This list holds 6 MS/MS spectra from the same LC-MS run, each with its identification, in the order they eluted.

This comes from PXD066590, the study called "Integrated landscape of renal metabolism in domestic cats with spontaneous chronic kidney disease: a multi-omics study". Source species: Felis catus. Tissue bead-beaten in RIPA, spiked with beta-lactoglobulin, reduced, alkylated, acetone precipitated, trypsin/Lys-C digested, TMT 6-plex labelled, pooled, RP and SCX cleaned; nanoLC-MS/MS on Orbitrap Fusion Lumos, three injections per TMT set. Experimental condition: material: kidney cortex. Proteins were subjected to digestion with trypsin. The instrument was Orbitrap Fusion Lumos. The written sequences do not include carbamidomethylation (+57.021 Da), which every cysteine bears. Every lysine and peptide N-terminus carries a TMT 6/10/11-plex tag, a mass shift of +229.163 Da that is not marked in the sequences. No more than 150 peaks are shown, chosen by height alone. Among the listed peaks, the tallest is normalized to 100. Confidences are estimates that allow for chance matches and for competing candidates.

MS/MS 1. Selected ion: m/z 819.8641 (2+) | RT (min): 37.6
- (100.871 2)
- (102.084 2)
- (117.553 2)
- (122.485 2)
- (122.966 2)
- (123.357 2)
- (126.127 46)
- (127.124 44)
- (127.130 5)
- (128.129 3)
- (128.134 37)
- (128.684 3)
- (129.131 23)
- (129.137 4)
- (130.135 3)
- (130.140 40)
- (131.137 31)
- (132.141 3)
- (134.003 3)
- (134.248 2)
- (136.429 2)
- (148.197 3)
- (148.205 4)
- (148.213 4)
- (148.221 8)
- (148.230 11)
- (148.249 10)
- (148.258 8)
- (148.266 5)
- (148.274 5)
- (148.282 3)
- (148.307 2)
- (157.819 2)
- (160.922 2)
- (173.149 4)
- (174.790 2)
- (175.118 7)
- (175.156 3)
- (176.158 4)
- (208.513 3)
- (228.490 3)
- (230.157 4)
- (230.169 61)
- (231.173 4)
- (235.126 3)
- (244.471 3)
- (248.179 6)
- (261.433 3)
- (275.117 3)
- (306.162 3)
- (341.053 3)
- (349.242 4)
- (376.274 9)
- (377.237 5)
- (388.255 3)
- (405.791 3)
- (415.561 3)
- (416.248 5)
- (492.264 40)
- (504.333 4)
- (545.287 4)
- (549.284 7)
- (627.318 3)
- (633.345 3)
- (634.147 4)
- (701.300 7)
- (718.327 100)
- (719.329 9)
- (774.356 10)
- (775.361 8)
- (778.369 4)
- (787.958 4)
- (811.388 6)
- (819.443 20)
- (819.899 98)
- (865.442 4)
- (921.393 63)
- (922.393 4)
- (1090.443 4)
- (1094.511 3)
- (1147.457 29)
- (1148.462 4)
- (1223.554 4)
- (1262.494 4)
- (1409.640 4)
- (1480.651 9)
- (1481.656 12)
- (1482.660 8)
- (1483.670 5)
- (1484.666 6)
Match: FDGPCDPCQSAR (probable, 90%)
Chemical formula: C64[13C]4H104N19[15N]O23S2; Bond coverage: 5 of 11; Residues the ladder does not order: P4-D6, P7-A11
Peaks accounted for:
m/z 126.127: reporter
m/z 127.124: reporter
m/z 127.130: reporter
m/z 128.129: reporter
m/z 128.134: reporter
m/z 129.131: reporter
m/z 129.137: reporter
m/z 130.135: reporter
m/z 130.140: reporter
m/z 131.137: reporter
m/z 132.141: reporter isotope
m/z 175.118: y1
m/z 230.169: tag ion
m/z 231.173: tag ion isotope
m/z 349.242: a1
m/z 377.237: b1
m/z 492.264: b2
m/z 549.284: b3
m/z 701.300: y6-NH3
m/z 718.327: y6
m/z 719.329: y6 isotope
m/z 921.393: b6
m/z 922.393: b6 isotope
m/z 1090.443: y9
m/z 1147.457: y10
m/z 1148.462: y10 isotope
m/z 1262.494: y11

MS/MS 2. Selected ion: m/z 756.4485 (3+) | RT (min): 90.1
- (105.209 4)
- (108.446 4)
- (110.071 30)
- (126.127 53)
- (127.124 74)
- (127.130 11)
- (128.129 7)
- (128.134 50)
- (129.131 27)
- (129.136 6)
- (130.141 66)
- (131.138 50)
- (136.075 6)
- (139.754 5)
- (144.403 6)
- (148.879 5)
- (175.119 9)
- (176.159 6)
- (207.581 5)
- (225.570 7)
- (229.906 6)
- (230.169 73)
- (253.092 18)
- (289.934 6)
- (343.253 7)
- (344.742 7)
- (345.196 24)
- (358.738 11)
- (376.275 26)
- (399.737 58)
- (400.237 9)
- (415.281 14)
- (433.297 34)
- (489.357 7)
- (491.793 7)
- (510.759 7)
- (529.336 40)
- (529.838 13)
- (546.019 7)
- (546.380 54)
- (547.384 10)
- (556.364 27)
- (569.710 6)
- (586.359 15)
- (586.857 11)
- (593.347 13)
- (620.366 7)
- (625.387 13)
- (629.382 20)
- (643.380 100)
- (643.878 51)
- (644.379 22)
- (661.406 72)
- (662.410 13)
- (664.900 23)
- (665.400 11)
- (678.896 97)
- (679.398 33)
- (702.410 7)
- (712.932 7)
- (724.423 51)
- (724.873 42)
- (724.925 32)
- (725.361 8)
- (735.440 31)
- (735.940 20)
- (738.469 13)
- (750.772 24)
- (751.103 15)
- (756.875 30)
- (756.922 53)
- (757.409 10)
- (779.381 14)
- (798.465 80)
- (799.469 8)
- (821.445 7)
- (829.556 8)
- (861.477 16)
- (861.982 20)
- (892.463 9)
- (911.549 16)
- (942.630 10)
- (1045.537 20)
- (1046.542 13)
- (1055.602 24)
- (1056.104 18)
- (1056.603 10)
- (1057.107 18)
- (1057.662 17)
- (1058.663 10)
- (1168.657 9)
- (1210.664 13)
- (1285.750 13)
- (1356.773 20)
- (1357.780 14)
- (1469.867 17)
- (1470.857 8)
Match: KELLDNNAIHDLGK (secure, 99%)
Chemical formula: C92[13C]12H174N23[15N]3O29; Bond coverage: 12 of 13; Residues the ladder does not order: K1-E2
Peaks accounted for:
m/z 110.071: immonium H
m/z 126.127: reporter
m/z 127.124: reporter
m/z 127.130: reporter
m/z 128.129: reporter
m/z 128.134: reporter
m/z 129.131: reporter
m/z 129.136: reporter
m/z 130.141: reporter
m/z 131.138: reporter
m/z 230.169: tag ion
m/z 253.092: internal-HD
m/z 358.738: b2++
m/z 376.275: y1
m/z 399.737: y5++
m/z 400.237: y5++ isotope
m/z 415.281: b3++
m/z 433.297: y2
m/z 491.793: y7++
m/z 529.336: b5++
m/z 529.838: b5++ isotope
m/z 546.380: y3
m/z 547.384: y3 isotope
m/z 586.359: b6++
m/z 586.857: b6++ isotope
m/z 643.380: b7++
m/z 643.878: b7++ isotope
m/z 644.379: b7++ 2nd isotope
m/z 661.406: y4
m/z 662.410: y4 isotope
m/z 678.896: b8++
m/z 679.398: b8++ isotope
m/z 735.440: b9++
m/z 735.940: b9++ isotope
m/z 750.772: parent-NH3+++
m/z 751.103: parent-NH3+++ isotope
m/z 798.465: y5
m/z 799.469: y5 isotope
m/z 829.556: b3
m/z 861.477: b11++
m/z 861.982: b11++ isotope
m/z 911.549: y6
m/z 942.630: b4
m/z 1057.662: b5
m/z 1058.663: b5 isotope
m/z 1210.664: y9
m/z 1285.750: b7
m/z 1356.773: b8
m/z 1357.780: b8 isotope
m/z 1469.867: b9
m/z 1470.857: b9 isotope

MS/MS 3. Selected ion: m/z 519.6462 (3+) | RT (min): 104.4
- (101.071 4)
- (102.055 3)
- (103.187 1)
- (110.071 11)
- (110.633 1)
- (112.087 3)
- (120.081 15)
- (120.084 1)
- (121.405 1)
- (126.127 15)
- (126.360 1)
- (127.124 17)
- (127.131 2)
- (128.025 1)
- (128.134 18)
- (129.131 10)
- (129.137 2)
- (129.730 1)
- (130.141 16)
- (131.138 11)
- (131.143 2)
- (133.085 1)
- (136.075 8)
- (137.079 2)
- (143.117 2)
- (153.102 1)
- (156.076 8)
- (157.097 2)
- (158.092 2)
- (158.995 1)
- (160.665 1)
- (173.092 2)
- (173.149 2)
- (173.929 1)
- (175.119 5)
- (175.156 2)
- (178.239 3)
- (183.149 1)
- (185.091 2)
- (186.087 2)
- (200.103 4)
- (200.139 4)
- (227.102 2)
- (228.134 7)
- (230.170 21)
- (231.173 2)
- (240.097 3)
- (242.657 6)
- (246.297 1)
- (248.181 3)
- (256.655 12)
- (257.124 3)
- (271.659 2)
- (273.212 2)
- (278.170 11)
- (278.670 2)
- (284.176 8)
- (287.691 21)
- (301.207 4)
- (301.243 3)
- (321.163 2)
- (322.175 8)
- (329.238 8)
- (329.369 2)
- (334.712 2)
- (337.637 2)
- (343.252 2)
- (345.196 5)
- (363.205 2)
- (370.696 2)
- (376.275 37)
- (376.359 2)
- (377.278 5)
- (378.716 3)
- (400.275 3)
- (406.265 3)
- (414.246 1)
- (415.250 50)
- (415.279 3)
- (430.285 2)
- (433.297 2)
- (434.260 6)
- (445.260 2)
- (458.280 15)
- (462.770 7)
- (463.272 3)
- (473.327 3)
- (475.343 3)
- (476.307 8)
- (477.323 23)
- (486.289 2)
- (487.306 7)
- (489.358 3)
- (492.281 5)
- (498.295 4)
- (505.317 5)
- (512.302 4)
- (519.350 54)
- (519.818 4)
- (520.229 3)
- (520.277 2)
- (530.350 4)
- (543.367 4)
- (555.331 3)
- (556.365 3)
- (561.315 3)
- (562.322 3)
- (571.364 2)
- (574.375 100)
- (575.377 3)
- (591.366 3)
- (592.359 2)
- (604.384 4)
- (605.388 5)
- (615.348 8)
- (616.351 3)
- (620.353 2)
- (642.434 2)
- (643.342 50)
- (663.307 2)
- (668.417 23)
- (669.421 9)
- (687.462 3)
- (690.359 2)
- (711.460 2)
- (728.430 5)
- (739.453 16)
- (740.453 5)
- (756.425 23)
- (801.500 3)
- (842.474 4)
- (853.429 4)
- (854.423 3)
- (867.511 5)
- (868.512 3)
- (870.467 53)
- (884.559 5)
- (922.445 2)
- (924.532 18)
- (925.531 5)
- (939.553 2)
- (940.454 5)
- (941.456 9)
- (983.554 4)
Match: ANPMLNLPTK (secure, 99%)
Chemical formula: C64[13C]8H123N15[15N]2O18S; Bond coverage: 9 of 9; Residues the ladder does not order: none
Peaks accounted for:
m/z 126.127: reporter
m/z 127.124: reporter
m/z 127.131: reporter
m/z 128.134: reporter
m/z 129.131: reporter
m/z 129.137: reporter
m/z 130.141: reporter
m/z 131.138: reporter
m/z 131.143: reporter
m/z 200.139: internal-LN-CO
m/z 228.134: internal-LN
m/z 230.170: tag ion
m/z 231.173: tag ion isotope
m/z 273.212: a1
m/z 287.691: y3++
m/z 301.207: b1
m/z 376.275: y1
m/z 377.278: y1 isotope
m/z 415.250: b2
m/z 477.323: y2
m/z 512.302: b3
m/z 556.365: y3-H2O
m/z 574.375: y3
m/z 575.377: y3 isotope
m/z 615.348: a4
m/z 616.351: a4 isotope
m/z 620.353: y9-NH3++
m/z 643.342: b4
m/z 687.462: y4
m/z 728.430: a5
m/z 756.425: b5
m/z 801.500: y5
m/z 842.474: a6
m/z 870.467: b6
m/z 983.554: b7

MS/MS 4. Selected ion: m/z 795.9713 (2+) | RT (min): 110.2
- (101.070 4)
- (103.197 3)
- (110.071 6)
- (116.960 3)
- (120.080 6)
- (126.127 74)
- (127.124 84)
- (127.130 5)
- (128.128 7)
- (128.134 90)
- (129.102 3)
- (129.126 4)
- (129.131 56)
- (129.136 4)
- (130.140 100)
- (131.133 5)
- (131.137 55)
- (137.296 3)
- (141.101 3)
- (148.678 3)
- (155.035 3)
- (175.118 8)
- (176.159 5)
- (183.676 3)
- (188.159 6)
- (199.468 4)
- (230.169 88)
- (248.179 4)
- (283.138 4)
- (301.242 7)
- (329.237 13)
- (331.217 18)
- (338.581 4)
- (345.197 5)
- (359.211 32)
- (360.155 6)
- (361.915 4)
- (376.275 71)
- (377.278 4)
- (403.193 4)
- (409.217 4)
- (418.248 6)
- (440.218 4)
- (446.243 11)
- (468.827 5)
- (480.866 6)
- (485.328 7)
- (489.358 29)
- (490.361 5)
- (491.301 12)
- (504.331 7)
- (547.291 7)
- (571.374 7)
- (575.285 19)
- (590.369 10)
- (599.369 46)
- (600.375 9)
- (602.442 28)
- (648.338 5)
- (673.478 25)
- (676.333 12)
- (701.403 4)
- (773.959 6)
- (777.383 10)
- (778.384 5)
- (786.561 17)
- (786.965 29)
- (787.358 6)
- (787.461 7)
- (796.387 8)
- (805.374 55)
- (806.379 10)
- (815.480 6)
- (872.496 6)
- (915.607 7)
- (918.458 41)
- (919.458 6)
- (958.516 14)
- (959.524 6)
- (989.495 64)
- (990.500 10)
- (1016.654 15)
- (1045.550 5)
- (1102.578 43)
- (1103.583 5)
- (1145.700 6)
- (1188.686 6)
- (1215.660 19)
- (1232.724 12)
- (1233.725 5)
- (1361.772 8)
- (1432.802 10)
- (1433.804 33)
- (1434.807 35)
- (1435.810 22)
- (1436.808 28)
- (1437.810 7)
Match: ESETELALLK (secure, 99%)
Chemical formula: C65[13C]8H125N13[15N]2O23; Bond coverage: 9 of 9; Residues the ladder does not order: none
Peaks accounted for:
m/z 126.127: reporter
m/z 127.124: reporter
m/z 127.130: reporter
m/z 128.128: reporter
m/z 128.134: reporter
m/z 129.126: reporter
m/z 129.131: reporter
m/z 129.136: reporter
m/z 130.140: reporter
m/z 131.133: reporter
m/z 131.137: reporter
m/z 230.169: tag ion
m/z 331.217: a1
m/z 359.211: b1
m/z 376.275: y1
m/z 377.278: y1 isotope
m/z 418.248: a2
m/z 446.243: b2
m/z 489.358: y2
m/z 490.361: y2 isotope
m/z 547.291: a3
m/z 575.285: b3
m/z 602.442: y3
m/z 648.338: a4
m/z 673.478: y4
m/z 676.333: b4
m/z 777.383: a5
m/z 778.384: a5 isotope
m/z 786.561: y5
m/z 786.965: parent-H2O++
m/z 787.358: b5-H2O
m/z 787.461: parent-H2O++ isotope
m/z 805.374: b5
m/z 806.379: b5 isotope
m/z 915.607: y6
m/z 918.458: b6
m/z 919.458: b6 isotope
m/z 989.495: b7
m/z 990.500: b7 isotope
m/z 1016.654: y7
m/z 1102.578: b8
m/z 1103.583: b8 isotope
m/z 1145.700: y8
m/z 1215.660: b9
m/z 1232.724: y9
m/z 1233.725: y9 isotope

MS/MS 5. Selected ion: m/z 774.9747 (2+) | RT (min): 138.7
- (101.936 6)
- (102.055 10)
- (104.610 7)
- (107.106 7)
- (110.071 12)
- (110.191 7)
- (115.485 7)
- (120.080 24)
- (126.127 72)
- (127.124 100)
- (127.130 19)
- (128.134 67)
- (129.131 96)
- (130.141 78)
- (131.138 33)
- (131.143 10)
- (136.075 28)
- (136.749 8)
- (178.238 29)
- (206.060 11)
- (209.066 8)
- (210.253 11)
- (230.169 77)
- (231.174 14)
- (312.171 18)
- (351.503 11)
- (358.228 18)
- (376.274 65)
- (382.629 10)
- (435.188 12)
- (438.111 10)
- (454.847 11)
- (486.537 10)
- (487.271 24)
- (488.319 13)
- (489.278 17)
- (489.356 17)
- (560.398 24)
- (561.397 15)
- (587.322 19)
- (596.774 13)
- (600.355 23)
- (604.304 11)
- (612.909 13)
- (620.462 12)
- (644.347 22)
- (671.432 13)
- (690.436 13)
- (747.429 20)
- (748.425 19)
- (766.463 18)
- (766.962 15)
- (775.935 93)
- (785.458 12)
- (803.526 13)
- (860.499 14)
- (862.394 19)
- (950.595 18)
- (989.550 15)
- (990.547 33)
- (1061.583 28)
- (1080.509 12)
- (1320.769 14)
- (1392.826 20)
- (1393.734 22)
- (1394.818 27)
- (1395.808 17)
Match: QELFLEALK (secure, 99%)
Chemical formula: C67[13C]8H123N13[15N]2O19; Bond coverage: 8 of 8; Residues the ladder does not order: none
Peaks accounted for:
m/z 102.055: immonium E
m/z 120.080: immonium F
m/z 126.127: reporter
m/z 127.124: reporter
m/z 127.130: reporter
m/z 128.134: reporter
m/z 129.131: reporter
m/z 130.141: reporter
m/z 131.138: reporter
m/z 131.143: reporter
m/z 230.169: tag ion
m/z 231.174: tag ion isotope
m/z 358.228: b1
m/z 376.274: y1
m/z 487.271: b2
m/z 489.356: y2
m/z 560.398: y3
m/z 561.397: y3 isotope
m/z 600.355: b3
m/z 671.432: y4-H2O
m/z 747.429: b4
m/z 766.463: parent-NH3++
m/z 766.962: parent-NH3++ isotope
m/z 860.499: b5
m/z 989.550: b6

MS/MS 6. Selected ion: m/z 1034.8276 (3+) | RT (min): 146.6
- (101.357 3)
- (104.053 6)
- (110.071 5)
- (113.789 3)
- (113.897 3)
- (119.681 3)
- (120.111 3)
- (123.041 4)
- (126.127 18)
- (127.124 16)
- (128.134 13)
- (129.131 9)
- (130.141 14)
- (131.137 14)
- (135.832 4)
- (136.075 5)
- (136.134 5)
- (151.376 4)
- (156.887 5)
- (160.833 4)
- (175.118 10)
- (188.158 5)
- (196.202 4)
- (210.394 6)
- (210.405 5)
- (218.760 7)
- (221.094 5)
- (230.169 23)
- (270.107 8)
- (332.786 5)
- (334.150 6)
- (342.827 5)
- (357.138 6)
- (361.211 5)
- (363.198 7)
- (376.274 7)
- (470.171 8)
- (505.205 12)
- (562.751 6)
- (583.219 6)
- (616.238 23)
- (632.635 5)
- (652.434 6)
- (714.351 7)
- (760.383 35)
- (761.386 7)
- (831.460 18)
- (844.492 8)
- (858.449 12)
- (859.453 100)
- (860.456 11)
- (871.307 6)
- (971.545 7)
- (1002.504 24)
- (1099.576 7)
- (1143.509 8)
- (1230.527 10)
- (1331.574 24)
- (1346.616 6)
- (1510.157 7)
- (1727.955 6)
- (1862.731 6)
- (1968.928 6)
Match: MGPSSAVPGDSMQLAITSGNEEGFFSTR (probable, 90%)
Chemical formula: C129[13C]4H209N34[15N]O46S2; Bond coverage: 10 of 27; Residues the ladder does not order: G2-A6, P8-M12, Q13-I16, G19-E22, G23-F25, S26-T27
Peaks accounted for:
m/z 104.053: immonium M
m/z 126.127: reporter
m/z 127.124: reporter
m/z 128.134: reporter
m/z 129.131: reporter
m/z 130.141: reporter
m/z 131.137: reporter
m/z 175.118: y1
m/z 230.169: tag ion
m/z 270.107: internal-PGD
m/z 357.138: internal-PGDS
m/z 361.211: b1
m/z 363.198: y3
m/z 616.238: internal-PGDSMQ
m/z 714.351: y6
m/z 760.383: b6
m/z 761.386: b6 isotope
m/z 831.460: a7
m/z 859.453: b7
m/z 860.456: b7 isotope
m/z 1143.509: y10
m/z 1230.527: y11
m/z 1331.574: y12
m/z 1346.616: b12